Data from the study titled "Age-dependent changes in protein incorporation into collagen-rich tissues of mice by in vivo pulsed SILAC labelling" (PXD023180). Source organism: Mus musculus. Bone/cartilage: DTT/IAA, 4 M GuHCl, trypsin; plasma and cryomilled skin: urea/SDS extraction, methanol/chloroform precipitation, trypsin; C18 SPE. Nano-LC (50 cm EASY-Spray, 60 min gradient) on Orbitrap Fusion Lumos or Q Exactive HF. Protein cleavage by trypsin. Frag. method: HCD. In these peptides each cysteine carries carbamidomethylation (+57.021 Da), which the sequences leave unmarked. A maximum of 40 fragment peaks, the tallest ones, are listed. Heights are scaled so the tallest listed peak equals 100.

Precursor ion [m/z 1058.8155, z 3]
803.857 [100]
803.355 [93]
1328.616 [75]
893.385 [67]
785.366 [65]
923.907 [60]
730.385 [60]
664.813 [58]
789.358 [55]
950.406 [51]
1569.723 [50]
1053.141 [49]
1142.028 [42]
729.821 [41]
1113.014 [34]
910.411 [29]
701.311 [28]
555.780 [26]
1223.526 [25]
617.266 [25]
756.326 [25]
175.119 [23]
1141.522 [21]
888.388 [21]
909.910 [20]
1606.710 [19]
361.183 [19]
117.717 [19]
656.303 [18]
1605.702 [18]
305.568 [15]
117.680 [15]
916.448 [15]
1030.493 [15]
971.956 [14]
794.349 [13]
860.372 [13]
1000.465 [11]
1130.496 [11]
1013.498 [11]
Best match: GGP(+15.99)GERGEHGP(+15.99)P(+15.99)GPAGFP(+15.99)GAP(+15.99)GQNGEP(+15.99)GAKGER
Estimated confidence: 35%
Annotated peaks:
175.119,y1
361.183,y3
617.266,b13^2
656.303,y13-NH3^2
664.813,y13^2
701.311,b15^2
729.821,b16^2
730.385,y7
756.326,b8
785.366,y16^2
794.349,b17-H2O^2
803.355,b17^2
803.857,b17^2+i
888.388,b19^2
893.385,b9
916.448,y9
923.907,b20^2
950.406,b10
1030.493,y10
1053.141,parent-NH3^3
1113.014,y23^2
1141.522,y24^2
1142.028,y24^2+i
1328.616,y13
1569.723,y16
1605.702,b17
1606.710,b17+i